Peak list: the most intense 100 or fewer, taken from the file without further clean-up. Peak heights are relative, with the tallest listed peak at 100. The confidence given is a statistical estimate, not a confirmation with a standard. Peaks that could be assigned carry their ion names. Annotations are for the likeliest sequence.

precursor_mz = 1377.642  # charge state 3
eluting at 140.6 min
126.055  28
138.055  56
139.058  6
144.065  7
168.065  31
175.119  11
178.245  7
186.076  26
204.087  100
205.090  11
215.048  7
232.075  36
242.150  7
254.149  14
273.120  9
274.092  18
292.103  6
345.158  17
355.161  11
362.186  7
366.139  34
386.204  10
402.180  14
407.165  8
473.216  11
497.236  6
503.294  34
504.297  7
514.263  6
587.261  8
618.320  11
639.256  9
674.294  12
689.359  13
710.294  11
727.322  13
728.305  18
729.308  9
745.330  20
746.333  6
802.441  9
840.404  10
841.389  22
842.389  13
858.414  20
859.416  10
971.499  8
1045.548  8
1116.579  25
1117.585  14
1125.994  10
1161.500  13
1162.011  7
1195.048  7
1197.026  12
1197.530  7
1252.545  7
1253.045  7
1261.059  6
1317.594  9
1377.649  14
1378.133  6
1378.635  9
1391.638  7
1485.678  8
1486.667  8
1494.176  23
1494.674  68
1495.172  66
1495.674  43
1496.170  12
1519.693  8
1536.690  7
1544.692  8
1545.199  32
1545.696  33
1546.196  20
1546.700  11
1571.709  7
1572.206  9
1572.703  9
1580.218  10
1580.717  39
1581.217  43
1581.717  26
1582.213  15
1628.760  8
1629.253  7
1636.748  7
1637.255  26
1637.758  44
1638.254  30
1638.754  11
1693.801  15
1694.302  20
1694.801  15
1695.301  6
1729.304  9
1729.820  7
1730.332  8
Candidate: no confident match
Observed mass: 4129.904 Da

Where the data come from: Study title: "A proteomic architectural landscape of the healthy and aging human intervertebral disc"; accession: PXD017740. Source species: Homo sapiens. Experimental condition: material: intervertebral disc; extract: 4M guanidine hydrochloride extract, tryptic peptides; fraction: high pH reversed-phase fraction 2. Digested with trypsin. Instrument: Orbitrap Fusion Lumos; fragmentation: HCD.